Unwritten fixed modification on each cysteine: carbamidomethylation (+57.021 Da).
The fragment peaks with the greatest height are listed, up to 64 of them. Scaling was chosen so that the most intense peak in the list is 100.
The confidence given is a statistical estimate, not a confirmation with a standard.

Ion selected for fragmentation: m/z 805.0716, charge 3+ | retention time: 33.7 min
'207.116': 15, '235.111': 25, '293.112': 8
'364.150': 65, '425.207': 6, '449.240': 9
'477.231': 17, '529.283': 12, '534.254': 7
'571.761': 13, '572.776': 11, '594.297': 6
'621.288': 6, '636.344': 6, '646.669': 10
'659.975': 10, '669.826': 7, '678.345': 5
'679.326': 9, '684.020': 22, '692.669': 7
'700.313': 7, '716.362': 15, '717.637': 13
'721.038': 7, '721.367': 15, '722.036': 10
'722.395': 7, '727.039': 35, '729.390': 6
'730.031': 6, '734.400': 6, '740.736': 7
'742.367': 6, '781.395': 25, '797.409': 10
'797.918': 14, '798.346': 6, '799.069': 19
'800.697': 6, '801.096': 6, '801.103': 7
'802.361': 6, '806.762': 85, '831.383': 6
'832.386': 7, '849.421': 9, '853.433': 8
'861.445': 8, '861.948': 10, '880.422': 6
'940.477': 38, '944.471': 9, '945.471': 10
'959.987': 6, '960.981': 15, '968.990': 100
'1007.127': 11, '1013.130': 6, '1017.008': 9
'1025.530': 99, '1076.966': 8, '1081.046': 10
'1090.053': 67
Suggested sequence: AYELGSAQHANLTILDKYYDK
Posterior probability: 0.99
Modifications: none | Calculated monoisotopic mass: 2412.1961 Da | Error: -1.3 ppm | Bond coverage: 14 of 20 | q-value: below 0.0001 | Precursor neutral mass: 2412.193 Da
Peak assignments:
207.116 a2
235.111 b2
293.112 YE internal
364.150 b3
425.207 y3
449.240 a4
477.231 b4
529.283 y8^2
534.254 b5
571.761 b11^2
621.288 b6
636.344 y10^2
669.826 b13-H2O^2
684.020 y18^3
716.362 y5
727.039 y19^3
781.395 y20^3
797.409 y13^2
797.918 y13^2+i
799.069 p-H2O^3
802.361 b8-H2O
831.383 y6
849.421 b16^2
861.445 y14^2
861.948 y14^2+i
940.477 y16^2
944.471 y7
945.471 y7+i
959.987 y17-H2O^2
968.990 y17^2
1017.008 y18-NH3^2
1025.530 y18^2
1081.046 y19-H2O^2
1090.053 y19^2

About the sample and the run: The sample material stems from Flavobacterium sp. F52. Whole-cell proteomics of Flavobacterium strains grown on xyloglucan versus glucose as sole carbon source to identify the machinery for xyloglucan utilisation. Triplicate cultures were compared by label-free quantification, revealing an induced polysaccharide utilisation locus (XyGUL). Recorded for this sample: strain: DSM2064 (UW101); material: whole cells; medium: minimal A medium with glucose. Digest: trypsin. Analysis was carried out on Orbitrap Fusion.